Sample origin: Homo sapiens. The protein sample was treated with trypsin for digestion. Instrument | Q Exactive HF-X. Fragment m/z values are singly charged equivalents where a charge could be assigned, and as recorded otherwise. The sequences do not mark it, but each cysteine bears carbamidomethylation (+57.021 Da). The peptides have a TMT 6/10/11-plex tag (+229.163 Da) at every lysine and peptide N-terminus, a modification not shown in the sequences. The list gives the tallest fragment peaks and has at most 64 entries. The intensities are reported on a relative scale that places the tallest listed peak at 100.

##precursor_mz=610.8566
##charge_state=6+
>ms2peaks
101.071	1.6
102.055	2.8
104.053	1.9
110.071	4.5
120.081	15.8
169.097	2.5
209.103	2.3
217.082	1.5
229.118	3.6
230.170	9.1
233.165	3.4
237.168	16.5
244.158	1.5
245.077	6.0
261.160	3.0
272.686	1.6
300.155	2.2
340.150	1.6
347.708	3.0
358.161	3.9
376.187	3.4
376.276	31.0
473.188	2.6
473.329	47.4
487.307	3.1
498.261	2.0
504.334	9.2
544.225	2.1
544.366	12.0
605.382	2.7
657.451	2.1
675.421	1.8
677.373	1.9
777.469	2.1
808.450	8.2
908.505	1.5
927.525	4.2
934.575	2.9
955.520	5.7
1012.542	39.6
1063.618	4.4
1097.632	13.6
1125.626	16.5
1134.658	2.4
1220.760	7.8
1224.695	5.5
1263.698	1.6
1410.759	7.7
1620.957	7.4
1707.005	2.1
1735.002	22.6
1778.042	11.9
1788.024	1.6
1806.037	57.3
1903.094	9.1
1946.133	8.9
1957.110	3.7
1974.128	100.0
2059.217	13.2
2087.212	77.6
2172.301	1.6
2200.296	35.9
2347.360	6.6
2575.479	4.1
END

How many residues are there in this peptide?
25 residues in total.

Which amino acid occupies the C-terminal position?
Lysine, K.

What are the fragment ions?
y1 +K	376.276
y2 +P	473.329
y2^2	237.168
y3 +A	544.366
y3^2	272.686
y4 +I	657.451
b4	934.575
b5 +E	1063.618
b6 +A	1134.658
b7 +E	1263.698
b8 +K	1620.957
b9 +N	1735.002
b10 +A	1806.037
b11 +P	1903.094
b12 +A	1974.128
b13 +I	2087.212
b14 +I	2200.296
b15 +F	2347.360
b17 +ID	2575.479
b10-H2O	1788.024
b12-NH3	1957.110
a9	1707.005
a10	1778.042
a12	1946.133
a13	2059.217
a14	2172.301
int AP	169.097
int DE-CO	217.082
int ID	229.118
int IF-CO	233.165
int DE	245.077
int IF	261.160
int LDA	300.155
int IDE-H2O	340.150
int IDE	358.161
int FID	376.187
int DELD	473.188
int EK	487.307
E immonium	102.055
F immonium	120.081
intact tag	230.170

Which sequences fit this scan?
- KAFEEAEKNAPAIIFIDELDAIAPK (0.99)

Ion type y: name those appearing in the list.
y1, y2, y3 and y4.

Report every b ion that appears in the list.
b4, b5, b6, b7, b8, b9, b10, b11, b12, b13, b14, b15 and b17.